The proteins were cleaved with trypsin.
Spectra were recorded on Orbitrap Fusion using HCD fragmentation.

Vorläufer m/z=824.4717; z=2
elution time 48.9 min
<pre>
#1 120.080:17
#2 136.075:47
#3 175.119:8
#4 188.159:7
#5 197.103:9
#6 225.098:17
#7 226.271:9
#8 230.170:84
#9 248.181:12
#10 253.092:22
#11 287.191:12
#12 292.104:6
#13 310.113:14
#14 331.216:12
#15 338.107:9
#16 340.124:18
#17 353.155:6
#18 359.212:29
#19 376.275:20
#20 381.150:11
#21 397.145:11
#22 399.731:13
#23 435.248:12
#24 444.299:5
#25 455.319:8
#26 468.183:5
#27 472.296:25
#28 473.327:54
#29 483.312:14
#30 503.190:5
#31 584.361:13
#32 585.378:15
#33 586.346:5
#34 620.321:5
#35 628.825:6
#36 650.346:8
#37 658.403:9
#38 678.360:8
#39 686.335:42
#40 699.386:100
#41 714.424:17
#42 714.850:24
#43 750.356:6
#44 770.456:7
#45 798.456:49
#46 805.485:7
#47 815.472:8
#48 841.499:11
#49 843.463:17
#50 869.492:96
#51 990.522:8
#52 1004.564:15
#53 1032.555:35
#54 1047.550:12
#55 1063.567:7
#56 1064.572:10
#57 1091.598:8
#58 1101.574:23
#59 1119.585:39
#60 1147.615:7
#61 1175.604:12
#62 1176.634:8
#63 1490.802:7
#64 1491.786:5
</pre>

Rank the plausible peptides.
#1 [+229.1629]-ELIEEFGQPK[+229.1629]: 99%

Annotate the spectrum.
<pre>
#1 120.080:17 [imm. F]
#2 136.075:47 [?]
#3 175.119:8 [?]
#4 188.159:7 [?]
#5 197.103:9 [?]
#6 225.098:17 [?]
#7 226.271:9 [?]
#8 230.170:84 [whole tag]
#9 248.181:12 [?]
#10 253.092:22 [?]
#11 287.191:12 [?]
#12 292.104:6 [?]
#13 310.113:14 [?]
#14 331.216:12 [a1]
#15 338.107:9 [?]
#16 340.124:18 [?]
#17 353.155:6 [?]
#18 359.212:29 [b1]
#19 376.275:20 [y1]
#20 381.150:11 [?]
#21 397.145:11 [?]
#22 399.731:13 [?]
#23 435.248:12 [?]
#24 444.299:5 [a2]
#25 455.319:8 [y2-H2O]
#26 468.183:5 [?]
#27 472.296:25 [b2]
#28 473.327:54 [y2]
#29 483.312:14 [?]
#30 503.190:5 [?]
#31 584.361:13 [y3-NH3]
#32 585.378:15 [b3]
#33 586.346:5 [?]
#34 620.321:5 [?]
#35 628.825:6 [?]
#36 650.346:8 [?]
#37 658.403:9 [y4]
#38 678.360:8 [?]
#39 686.335:42 [?]
#40 699.386:100 [?]
#41 714.424:17 [b4]
#42 714.850:24 [?]
#43 750.356:6 [?]
#44 770.456:7 [?]
#45 798.456:49 [?]
#46 805.485:7 [y5]
#47 815.472:8 [precursor-H2O^2]
#48 841.499:11 [?]
#49 843.463:17 [b5]
#50 869.492:96 [?]
#51 990.522:8 [b6]
#52 1004.564:15 [?]
#53 1032.555:35 [?]
#54 1047.550:12 [b7]
#55 1063.567:7 [y7]
#56 1064.572:10 [?]
#57 1091.598:8 [?]
#58 1101.574:23 [?]
#59 1119.585:39 [?]
#60 1147.615:7 [a8]
#61 1175.604:12 [b8]
#62 1176.634:8 [y8]
#63 1490.802:7 [?]
#64 1491.786:5 [?]
</pre>